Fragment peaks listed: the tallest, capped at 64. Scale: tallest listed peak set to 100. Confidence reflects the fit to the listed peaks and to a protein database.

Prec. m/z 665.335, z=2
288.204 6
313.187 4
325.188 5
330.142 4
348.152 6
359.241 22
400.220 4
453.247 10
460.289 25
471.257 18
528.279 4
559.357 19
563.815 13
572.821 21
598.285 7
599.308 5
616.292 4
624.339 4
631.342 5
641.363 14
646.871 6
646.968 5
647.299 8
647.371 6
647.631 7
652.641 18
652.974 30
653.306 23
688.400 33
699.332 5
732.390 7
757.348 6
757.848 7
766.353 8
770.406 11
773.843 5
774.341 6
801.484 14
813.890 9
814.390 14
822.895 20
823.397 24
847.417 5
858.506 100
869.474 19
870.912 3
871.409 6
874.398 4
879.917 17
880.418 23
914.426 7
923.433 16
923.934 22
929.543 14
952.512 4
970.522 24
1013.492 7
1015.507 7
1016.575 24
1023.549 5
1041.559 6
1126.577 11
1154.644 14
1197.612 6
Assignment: SINPADTSQVIAN (90%)
Calculated monoisotopic mass: 1328.6572 Da
Matched intensity: 8%
Bond coverage: 8 of 12
Protein: 1-pyrroline-5-carboxylate dehydrogenase (rocA, P63939)
Position in protein: 54-66
Annotated peaks: 1126.577 -> b11, 732.390 -> y7, 598.285 -> b6, 914.426 -> b9, 1013.492 -> b10, 1015.507 -> y10, 1197.612 -> b12, 699.332 -> b7, 631.342 -> y6, 847.417 -> y8

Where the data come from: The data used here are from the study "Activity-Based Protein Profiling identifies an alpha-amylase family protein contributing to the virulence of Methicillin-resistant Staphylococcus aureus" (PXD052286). The sample derives from Staphylococcus aureus. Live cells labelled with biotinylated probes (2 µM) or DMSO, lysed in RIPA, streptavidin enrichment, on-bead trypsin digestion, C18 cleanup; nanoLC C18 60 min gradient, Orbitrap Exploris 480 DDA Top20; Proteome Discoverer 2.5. Conditions of this sample: strain: USA300 JE2; material: cells; medium: tryptic soy agar with 100 mM MgCl2; time: 24 h growth; extract: streptavidin enrichment of probe-labelled proteins. Cleavage enzyme: trypsin. Peptides were fragmented with CID.